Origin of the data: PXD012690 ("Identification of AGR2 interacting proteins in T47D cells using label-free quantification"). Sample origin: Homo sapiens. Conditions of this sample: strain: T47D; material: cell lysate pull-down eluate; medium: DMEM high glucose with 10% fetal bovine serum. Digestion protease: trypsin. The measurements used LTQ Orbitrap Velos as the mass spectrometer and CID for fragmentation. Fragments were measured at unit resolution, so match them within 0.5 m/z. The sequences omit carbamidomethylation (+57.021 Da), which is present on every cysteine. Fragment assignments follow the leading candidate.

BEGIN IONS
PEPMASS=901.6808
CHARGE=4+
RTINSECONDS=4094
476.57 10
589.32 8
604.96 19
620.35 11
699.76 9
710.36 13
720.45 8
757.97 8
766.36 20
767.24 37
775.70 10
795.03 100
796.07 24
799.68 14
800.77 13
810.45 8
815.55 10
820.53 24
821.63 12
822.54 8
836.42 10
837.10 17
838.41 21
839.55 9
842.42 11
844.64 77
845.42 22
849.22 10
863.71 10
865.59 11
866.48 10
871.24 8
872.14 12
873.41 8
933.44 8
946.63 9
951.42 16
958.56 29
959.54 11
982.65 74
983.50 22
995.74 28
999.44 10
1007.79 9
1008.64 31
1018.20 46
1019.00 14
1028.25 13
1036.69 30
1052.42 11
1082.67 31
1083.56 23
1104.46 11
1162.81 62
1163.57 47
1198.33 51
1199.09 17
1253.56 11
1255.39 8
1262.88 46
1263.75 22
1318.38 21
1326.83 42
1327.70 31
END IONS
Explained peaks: 766.36 -> y13++, 795.03 -> y14++ +G, 844.64 -> y15++ +V, 982.65 -> y17++ +YL, 1018.20 -> y18++ +A, 1082.67 -> y19++ +E, 1162.81 -> y20++ +C, 1198.33 -> y21++ +A, 1262.88 -> y22++ +E, 1326.83 -> y23++ +Q, 620.35 -> b6, 767.24 -> b7 +M[+15.9949], 838.41 -> b8 +A, 951.42 -> b9 +L, 958.56 -> b17++, 1036.69 -> b19++ +VG, 933.44 -> b9-H2O, 810.45 -> a8, 1253.56 -> y11-H2O or y22-H2O++, 839.55 -> b8 isotope
Rank 1: FQSSAVM[+15.9949]ALQEACEAYLVGLFEDTNLCAIHAK with an M+1 precursor [probable]
Mods: oxidation on M7 | Taxon: Homo sapiens | Precursor neutral mass: 3602.694 Da (M+1 peak) | Order not fixed by the main ion series: F1-V6, Y16-L17, L20-K32